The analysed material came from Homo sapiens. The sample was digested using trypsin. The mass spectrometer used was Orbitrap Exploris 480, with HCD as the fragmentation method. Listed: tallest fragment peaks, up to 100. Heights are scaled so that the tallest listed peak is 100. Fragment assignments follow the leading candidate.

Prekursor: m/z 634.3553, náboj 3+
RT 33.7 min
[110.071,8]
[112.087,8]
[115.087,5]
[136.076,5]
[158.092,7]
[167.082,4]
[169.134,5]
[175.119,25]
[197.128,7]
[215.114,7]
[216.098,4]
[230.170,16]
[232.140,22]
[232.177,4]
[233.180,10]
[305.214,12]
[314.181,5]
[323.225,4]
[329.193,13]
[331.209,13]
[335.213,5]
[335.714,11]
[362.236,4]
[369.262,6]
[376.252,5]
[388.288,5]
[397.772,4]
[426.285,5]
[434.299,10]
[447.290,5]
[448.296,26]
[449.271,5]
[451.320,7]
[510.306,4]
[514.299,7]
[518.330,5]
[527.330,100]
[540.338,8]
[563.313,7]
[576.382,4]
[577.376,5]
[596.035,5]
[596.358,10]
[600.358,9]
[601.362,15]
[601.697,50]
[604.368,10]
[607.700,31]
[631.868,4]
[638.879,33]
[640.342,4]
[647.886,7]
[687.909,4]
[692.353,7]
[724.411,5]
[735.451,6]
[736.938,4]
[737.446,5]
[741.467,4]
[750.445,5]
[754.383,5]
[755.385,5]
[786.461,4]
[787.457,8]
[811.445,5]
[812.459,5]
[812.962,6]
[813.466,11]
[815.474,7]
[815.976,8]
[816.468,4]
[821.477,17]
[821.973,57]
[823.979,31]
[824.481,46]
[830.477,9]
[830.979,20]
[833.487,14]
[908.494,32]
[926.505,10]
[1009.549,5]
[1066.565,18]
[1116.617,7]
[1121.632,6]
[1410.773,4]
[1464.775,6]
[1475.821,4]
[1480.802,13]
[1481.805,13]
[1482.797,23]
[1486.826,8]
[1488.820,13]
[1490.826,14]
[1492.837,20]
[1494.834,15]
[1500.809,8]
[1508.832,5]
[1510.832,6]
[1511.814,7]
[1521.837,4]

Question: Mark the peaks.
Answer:
| m/z | ion |
|---|---|
| 175.12 | y1 +R |
| 232.14 | y2 +G |
| 331.21 | y3 +V |
| 527.33 | y5 +PV |
| 369.26 | b1 2+ +(+304.21)-K(+304.21) |
| 397.77 | b2 2+ +G |
| 448.30 | b3 2+ +T |
| 540.34 | b5 2+ +PS |
| 604.37 | b6 2+ +Q |
| 158.09 | y1-NH3 |
| 215.11 | y2-NH3 |
| 314.18 | y3-NH3 |
| 510.31 | y5-NH3 |
| 724.41 | y7-H3PO4 |
| 811.45 | y8-H3PO4 |
| 908.49 | y9-H3PO4 |
| 1009.55 | y10-H3PO4 |
| 1066.57 | y11-H3PO4 |
| 638.88 | b7-H3PO4 2+ |
| 736.94 | b9-H3PO4 2+ |
| 601.70 | prec-H3PO4 3+ |
| 112.09 | imm. R-NH3 |
| 305.21 | cleaved tag |
| 737.45 | b9-H3PO4 2+ isotope |

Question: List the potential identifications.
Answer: (+304.21)-K(+304.21)GTPSQS(+79.97)PVVGR - near certain, 99%

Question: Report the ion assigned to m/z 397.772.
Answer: m/z 397.772 represents b2 2+, namely the first 2 residues (KG), charge 2+.

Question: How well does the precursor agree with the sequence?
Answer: +0.6 ppm, based on a calculated m/z of 634.3549.

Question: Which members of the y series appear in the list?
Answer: y1, y2, y3 and y5.